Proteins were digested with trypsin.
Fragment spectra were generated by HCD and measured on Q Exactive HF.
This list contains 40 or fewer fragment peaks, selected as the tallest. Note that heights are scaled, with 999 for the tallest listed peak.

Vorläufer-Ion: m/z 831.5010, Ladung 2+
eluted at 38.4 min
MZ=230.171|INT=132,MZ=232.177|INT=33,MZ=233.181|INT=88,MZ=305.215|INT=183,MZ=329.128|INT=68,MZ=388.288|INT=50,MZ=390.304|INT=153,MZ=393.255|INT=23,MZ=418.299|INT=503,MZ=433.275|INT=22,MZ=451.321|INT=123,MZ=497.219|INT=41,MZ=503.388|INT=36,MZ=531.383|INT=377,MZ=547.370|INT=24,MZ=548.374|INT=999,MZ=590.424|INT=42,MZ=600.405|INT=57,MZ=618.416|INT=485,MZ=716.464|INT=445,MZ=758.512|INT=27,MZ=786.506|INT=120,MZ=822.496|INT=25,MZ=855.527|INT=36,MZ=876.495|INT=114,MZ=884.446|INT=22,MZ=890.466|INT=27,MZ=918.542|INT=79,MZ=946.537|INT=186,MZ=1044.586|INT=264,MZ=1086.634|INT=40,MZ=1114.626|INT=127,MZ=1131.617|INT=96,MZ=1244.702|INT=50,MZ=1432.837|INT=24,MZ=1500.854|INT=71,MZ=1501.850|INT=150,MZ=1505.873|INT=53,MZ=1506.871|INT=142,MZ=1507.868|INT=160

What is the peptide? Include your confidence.
1. (tmtpro)-LLSPAC(cam)PAPK(tmtpro) (confidence 99%)

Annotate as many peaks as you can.
m/z 451.32: y(1)+ +K(tmtpro)
m/z 548.37: y(2)+ +P
m/z 716.46: y(4)+ +PA
m/z 876.50: y(5)+ +C(cam)
m/z 1044.59: y(7)+ +PA
m/z 1131.62: y(8)+ +S
m/z 1244.70: y(9)+ +L
m/z 418.30: b(1)+ +(tmtpro)-L
m/z 531.38: b(2)+ +L
m/z 618.42: b(3)+ +S
m/z 786.51: b(5)+ +PA
m/z 946.54: b(6)+ +C(cam)
m/z 1114.63: b(8)+ +PA
m/z 600.41: b(3)-H2O+
m/z 390.30: a(1)+
m/z 503.39: a(2)+
m/z 590.42: a(3)+
m/z 758.51: a(5)+
m/z 918.54: a(6)+
m/z 1086.63: a(8)+
m/z 822.50: precursor-H2O++
m/z 329.13: int. PAC(cam)
m/z 497.22: int. PAC(cam)PA
m/z 305.22: cleaved tag

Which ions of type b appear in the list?
b1, b2, b3, b5, b6 and b8.